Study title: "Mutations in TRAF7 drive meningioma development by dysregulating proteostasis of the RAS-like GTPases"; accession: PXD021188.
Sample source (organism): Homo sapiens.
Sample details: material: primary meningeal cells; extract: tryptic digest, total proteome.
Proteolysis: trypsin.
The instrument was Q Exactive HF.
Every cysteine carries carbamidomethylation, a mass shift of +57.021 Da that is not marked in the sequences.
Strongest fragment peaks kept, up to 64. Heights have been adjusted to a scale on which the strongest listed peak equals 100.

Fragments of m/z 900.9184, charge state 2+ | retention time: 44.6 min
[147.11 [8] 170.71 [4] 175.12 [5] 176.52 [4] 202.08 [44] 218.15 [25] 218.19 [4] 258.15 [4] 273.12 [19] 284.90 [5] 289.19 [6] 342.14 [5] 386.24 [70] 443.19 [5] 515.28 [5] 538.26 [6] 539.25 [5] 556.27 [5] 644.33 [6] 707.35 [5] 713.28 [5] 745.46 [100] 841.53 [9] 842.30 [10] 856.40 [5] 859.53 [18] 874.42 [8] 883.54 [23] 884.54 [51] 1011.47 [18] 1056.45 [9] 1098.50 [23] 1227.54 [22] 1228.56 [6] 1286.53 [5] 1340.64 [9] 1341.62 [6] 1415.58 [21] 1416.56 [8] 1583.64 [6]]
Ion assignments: {"147.11": "y1 +K", "218.15": "y2 +A", "289.19": "y3 +A", "386.24": "y4 +P", "515.28": "y5 +E", "644.33": "y6 +E", "874.42": "y8 +ET", "1011.47": "y9 +H", "1098.50": "y10 +S", "1227.54": "y11 +E", "1340.64": "y12 +L", "202.08": "b2 +SN", "273.12": "b3 +A", "1056.45": "b10", "1286.53": "b12 +TE", "1415.58": "b13 +E", "856.40": "y8-18", "342.14": "b4-18", "443.19": "b5-18", "556.27": "b6-18"}
ID: SNASTLESHETEEPAAK [99%]
Chemical formula: C73H117N21O32
Calculated mass: 1799.8174 Da
Mass error: +2.7 ppm
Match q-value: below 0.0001
Protein's organism: Homo sapiens